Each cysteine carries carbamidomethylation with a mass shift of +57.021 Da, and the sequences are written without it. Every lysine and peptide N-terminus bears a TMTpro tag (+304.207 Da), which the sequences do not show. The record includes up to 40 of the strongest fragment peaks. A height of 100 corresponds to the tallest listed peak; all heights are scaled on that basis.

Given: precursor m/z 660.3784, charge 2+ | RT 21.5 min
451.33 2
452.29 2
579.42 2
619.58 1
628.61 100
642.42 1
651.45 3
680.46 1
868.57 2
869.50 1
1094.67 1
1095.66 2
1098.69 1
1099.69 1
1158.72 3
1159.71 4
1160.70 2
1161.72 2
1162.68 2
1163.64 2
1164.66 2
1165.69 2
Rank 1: M[+15.9949]STTGAK
Assignment confidence: high
PTMs: oxidation on M1
Theoretical neutral mass: 1318.7412 Da
Error: +0.8 ppm
Bonds covered: 3 of 6
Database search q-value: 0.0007
Neutral mass: 1318.742 Da
Residues the ladder does not order: S2-T4, G5-A6
Fragment ions:
- 451.33: y1
- 579.42: y3
- 868.57: y6
- 452.29: b1
- 651.45: parent-18^2+

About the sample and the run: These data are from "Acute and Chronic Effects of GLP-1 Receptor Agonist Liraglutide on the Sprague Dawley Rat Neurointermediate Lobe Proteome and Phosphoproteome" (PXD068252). Sample organism: Rattus norvegicus. The proteins were cleaved with trypsin. The spectra come from Orbitrap Fusion Lumos, and fragmentation was by CID. Fragment m/z values are accurate only to about 0.5.